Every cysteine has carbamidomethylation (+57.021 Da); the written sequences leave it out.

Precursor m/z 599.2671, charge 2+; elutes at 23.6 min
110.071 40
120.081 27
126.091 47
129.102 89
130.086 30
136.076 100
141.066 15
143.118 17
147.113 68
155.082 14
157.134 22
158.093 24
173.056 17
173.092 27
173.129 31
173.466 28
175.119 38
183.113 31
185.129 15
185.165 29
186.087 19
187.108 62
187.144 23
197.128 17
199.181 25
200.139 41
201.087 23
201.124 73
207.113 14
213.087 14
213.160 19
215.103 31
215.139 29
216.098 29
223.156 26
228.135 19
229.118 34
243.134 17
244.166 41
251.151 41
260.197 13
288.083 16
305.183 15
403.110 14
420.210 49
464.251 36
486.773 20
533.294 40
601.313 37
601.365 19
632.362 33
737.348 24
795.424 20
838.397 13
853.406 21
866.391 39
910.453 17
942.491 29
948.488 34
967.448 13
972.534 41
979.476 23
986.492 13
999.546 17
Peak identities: 147.113: y1; 305.183: y3; 420.210: y4; 533.294: y5; 632.362: y6; 795.424: y7; 910.453: y8; 173.056: b2; 288.083: b3; 403.110: b4; 129.102: y1-H2O; 130.086: y1-NH3; 136.076: immonium Y
Top candidate: DGDDYVIN(+0.98)GTK (prob. 99%)
Theoretical neutral mass: 1196.5197 Da | Error: -0.1 ppm | Explained intensity: 27% | Backbone bonds with an ion: 8 of 10 | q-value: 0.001 | Residues the ladder does not order: D1-G2, G9-T10

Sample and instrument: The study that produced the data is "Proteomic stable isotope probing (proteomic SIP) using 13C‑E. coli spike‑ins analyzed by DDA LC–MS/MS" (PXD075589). Recorded for this sample: organism: mouse gut microbiome with Escherichia coli spike-in; material: feces peptides spiked with E. coli peptides; treatment: 13C-labeled E. coli peptide spike-in; dose: 2 atom% 13C. The protease used was trypsin. Peptides were fragmented with HCD and the spectra were recorded on Orbitrap Fusion.